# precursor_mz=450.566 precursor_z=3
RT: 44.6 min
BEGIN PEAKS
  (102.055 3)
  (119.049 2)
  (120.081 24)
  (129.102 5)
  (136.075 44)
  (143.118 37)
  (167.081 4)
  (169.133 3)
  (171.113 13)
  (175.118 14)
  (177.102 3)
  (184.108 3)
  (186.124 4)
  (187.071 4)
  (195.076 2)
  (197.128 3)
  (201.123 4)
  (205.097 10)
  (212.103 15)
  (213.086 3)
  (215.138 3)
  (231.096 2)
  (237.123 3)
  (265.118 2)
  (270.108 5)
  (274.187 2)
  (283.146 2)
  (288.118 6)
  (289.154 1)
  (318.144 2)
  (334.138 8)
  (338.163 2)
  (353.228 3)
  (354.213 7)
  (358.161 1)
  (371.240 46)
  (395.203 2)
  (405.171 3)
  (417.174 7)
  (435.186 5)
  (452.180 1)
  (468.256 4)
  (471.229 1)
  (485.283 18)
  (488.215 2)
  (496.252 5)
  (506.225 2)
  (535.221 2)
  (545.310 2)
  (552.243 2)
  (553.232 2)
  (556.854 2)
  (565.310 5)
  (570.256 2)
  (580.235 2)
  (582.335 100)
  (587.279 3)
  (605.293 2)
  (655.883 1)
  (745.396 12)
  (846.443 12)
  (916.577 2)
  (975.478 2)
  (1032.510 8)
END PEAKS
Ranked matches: {"AVFGETYPNPVR": "99%"}
Mods: none; Theoretical neutral mass: 1348.6776 Da; Matched intensity: 86%; Bond coverage: 9 of 11; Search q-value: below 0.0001; Protein: Alanine--tRNA ligase (ALA1, A0A8S8ZG11); Location: 822-833; Protein's organism: Sordaria macrospora; Precursor neutral mass: 1348.676 Da
Identified fragments: 102.055 [imm(E)] | 120.081 [imm(F)] | 136.075 [imm(Y)] | 143.118 [a2] | 169.133 [internal PV-CO] | 171.113 [b2] | 175.118 [y1] | 177.102 [internal FG-CO] | 184.108 [internal PN-CO] | 186.124 [y3++] | 187.071 [internal GE] | 197.128 [internal PV] | 205.097 [internal FG] | 212.103 [internal PN] | 213.086 [internal ET-H2O] | 231.096 [internal ET] | 237.123 [internal TY-CO] | 265.118 [internal TY] | 270.108 [internal GET-H2O] | 274.187 [y2] | 288.118 [internal GET] | 334.138 [internal FGE] | 353.228 [y3-H2O] | 354.213 [y3-NH3] | 371.240 [y3] | 435.186 [internal FGET] | 468.256 [y4-NH3] | 485.283 [y4] | 565.310 [y5-NH3] | 582.335 [y5] | 587.279 [b6-H2O] | 605.293 [b6] | 745.396 [y6] | 846.443 [y7] | 1032.510 [y9]

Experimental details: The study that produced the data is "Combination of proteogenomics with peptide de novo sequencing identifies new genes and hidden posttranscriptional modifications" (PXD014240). Taxon: Sordaria macrospora. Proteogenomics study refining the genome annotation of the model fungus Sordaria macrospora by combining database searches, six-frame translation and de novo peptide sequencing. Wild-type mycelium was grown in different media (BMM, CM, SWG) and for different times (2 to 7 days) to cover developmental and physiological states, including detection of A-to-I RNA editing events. The sample: strain: R19027 (wild type); genotype: wild type; genome: PRJNA391581; material: mycelium; time: 7 days; medium: BMM liquid medium; method: trypsin digestion, pH 8. The protein sample was treated with trypsin for digestion.